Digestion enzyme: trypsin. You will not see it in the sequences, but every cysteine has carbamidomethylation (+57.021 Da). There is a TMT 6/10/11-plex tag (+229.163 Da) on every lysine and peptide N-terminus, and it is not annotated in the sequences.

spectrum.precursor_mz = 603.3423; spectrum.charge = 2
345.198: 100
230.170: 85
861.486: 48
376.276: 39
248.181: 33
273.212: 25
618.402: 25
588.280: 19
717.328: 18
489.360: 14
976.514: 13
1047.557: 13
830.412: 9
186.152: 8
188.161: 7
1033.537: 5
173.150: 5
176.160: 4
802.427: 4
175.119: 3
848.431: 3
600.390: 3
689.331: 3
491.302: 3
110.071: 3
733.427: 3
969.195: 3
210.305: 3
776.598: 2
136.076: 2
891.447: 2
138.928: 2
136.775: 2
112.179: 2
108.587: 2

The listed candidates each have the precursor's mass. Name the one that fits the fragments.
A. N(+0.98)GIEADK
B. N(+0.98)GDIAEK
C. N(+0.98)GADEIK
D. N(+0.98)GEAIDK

C, i.e. N(+0.98)GADEIK. b and y ions matched: 5 for A, 4 for B, 9 for C and 5 for D.

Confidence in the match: 99%
Peaks accounted for: 230.170 tag ion | 345.198 b1 | 376.276 y1 | 489.360 y2 | 588.280 b4 | 600.390 y3-H2O | 618.402 y3 | 689.331 a5 | 717.328 b5 | 733.427 y4 | 830.412 b6 | 861.486 y6